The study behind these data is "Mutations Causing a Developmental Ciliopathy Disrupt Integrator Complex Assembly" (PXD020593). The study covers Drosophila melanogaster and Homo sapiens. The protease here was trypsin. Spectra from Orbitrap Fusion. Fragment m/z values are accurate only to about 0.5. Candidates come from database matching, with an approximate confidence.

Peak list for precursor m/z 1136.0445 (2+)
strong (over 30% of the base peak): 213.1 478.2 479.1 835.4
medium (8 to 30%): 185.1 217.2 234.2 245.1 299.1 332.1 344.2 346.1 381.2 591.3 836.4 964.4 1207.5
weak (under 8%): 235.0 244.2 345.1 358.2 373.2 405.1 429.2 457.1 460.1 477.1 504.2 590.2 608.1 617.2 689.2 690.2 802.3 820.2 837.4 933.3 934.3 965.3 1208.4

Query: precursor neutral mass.
2270.074 Da [(m/z − 1.00728) × 2].

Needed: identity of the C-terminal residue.
Residue: lysine (K).

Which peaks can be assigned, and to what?
  234.2 y2 +SK
  381.2 y3 +F
  478.2 y4 +P
  591.3 y5 +L
  835.4 y7 +PF
  1207.5 y10 +GWE
  213.1 b2 +VL
  344.2 b3 +M
  457.1 b4 +I
  617.2 b5 +C(cam)
  802.3 b7 +GQ
  933.3 b8 +M
  217.2 y2-NH3
  460.1 y4-H2O
  185.1 a2
  429.2 a4
  964.4 y8 or y16++
  479.1 y4 M+1
  836.4 y7 M+1
  1208.4 y10 M+1

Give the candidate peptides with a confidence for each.
VLMIC(cam)GQMMGWEPFLPFSK (near certain)

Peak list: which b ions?
b2, b3, b4, b5, b7 and b8.

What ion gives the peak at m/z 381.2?
m/z 381.2: y3, the last 3 residues (FSK), charge 1+.